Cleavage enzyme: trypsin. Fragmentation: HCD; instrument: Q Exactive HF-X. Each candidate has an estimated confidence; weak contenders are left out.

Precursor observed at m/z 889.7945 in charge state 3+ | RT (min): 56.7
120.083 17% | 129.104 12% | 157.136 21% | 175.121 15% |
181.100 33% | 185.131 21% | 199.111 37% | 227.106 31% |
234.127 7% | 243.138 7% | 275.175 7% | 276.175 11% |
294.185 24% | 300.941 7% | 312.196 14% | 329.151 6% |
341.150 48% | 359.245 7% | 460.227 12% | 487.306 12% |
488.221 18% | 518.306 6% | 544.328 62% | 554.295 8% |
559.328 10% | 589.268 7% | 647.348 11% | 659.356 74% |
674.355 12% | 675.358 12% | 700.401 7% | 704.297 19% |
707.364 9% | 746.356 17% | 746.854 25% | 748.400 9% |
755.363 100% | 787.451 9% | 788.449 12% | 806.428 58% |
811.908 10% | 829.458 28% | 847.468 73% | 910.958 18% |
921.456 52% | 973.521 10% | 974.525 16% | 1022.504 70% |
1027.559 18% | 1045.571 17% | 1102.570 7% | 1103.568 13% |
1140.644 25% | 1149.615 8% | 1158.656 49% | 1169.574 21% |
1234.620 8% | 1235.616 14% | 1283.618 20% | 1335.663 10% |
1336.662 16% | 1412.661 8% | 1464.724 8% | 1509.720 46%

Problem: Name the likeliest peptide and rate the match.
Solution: {"FKELETVPTIPENFTDFN[Deamidated]GGAAIR": "firm, 99%"}

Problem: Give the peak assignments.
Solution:
mz,ion
175.121,y1+
359.245,y3+
487.306,y5+
544.328,y6+
659.356,y7+
806.428,y8+
921.456,y9+
1022.504,y10+
1169.574,y11+
1283.618,y12+
1412.661,y13+
1509.720,y14+
755.363,y14++
811.908,y15++
910.958,y17++
276.175,b2+
518.306,b4+
647.348,b5+
748.400,b6+
847.468,b7+
1045.571,b9+
1158.656,b10+
746.356,y14-H2O++
746.854,y14-NH3++
829.458,b7-H2O+
1027.559,b9-H2O+
1140.644,b10-H2O+
157.136,AI-CO internal
181.100,PT-H2O internal
185.131,AI internal
199.111,PT internal
227.106,PE internal
243.138,EL internal
294.185,PTI-H2O internal
312.196,PTI internal
341.150,PEN internal
488.221,PENF internal
589.268,PENFT internal
704.297,PENFTD internal
120.083,Imm-F

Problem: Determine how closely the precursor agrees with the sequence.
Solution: The mass error is +14.6 ppm, as the calculated m/z is 889.7815.